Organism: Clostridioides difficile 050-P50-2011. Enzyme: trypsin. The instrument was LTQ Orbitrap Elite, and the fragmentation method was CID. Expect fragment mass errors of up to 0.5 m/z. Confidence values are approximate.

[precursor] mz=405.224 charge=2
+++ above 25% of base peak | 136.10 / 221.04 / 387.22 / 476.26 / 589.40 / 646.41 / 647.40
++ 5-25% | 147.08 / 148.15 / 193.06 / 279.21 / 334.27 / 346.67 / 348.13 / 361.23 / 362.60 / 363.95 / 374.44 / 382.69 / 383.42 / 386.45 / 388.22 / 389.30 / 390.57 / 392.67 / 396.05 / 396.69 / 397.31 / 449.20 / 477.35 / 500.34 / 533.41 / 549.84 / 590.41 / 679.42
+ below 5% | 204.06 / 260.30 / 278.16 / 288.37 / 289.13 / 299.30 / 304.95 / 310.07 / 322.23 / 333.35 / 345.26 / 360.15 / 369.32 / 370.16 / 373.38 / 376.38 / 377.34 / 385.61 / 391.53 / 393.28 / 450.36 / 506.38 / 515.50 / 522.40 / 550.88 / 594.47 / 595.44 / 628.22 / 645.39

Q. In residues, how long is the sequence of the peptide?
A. A total of 7 residues.

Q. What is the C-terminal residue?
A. Lysine, symbol K.

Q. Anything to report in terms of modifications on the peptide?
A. None.

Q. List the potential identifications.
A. YGIDTLK - very strong

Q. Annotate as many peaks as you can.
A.
y1: 147.08
a2: 193.06
b2: 221.04
y2: 260.30
b3: 334.27
y3: 361.23
prec-18^2: 396.05
b4: 449.20
b4+i: 450.36
y4: 476.26
y4+i: 477.35
y5: 589.40
y5+i: 590.41
b6-18: 645.39
y6: 646.41
y6+i: 647.40

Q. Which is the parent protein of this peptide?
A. Methionine--tRNA ligase (metG, A0AB74R6E0), residues 316 to 322 (not unique: other genes encoding it, 1).

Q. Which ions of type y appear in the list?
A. y1, y2, y3, y4, y5 and y6.